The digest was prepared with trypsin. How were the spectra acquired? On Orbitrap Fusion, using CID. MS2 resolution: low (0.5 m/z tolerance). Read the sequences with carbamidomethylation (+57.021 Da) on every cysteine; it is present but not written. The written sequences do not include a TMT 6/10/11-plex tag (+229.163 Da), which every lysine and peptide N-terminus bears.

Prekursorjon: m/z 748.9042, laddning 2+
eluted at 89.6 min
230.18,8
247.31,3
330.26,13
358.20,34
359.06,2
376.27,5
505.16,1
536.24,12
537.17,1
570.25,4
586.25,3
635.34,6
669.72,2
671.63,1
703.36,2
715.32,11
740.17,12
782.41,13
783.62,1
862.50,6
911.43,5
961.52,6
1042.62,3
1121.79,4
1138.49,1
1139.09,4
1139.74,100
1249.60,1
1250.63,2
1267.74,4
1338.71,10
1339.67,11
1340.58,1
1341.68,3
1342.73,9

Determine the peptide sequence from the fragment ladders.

Precursor neutral mass is 1495.794 Da (m/z 748.9042, charge state 2+).

y ions in order from the C-terminus, measured from water plus a proton (19.018):
y1 376.27: +357.25 = K(+229.16)
y2 536.24: +159.97 = C(+57.02)
y3 635.34: +99.10 = V
y4 782.41: +147.07 = F
y5 911.43: +129.02 = E
y6 1042.62: +131.19 = M
y7 1139.74: +97.12 = P
Remaining mass between the last y ion and MH+: 357.06 = Q with the terminal +229.16

b fragments, read from the N-terminus, starting with one proton (1.007):
b1 358.20: +357.19 = Q with the terminal +229.16
b3 586.25: +228.05 = maybe D + L/I, or E + V, or M + P, or N + N; order not shown
b4 715.32: +129.07 = E
b5 862.50: +147.18 = F
b6 961.52: +99.02 = V
What remains between the final b ion and the whole peptide (MH+, less water)? 517.27 = maybe C(+57.02) + K(+229.16); order not shown

The assignment is QPMEFVCK, and calculation gives its mass as 1495.793 Da.

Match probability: 0.99
Peak assignments: 330.26: a(1) | 358.20: b(1) | 359.06: b(1) M+1 | 376.27: y(1) | 536.24: y(2) | 537.17: y(2) M+1 | 570.25: y(7)++ | 586.25: b(3) | 635.34: y(3) | 715.32: b(4) | 740.17: prec-H2O++ | 782.41: y(4) | 862.50: b(5) | 911.43: y(5) | 961.52: b(6) | 1042.62: y(6) | 1139.74: y(7)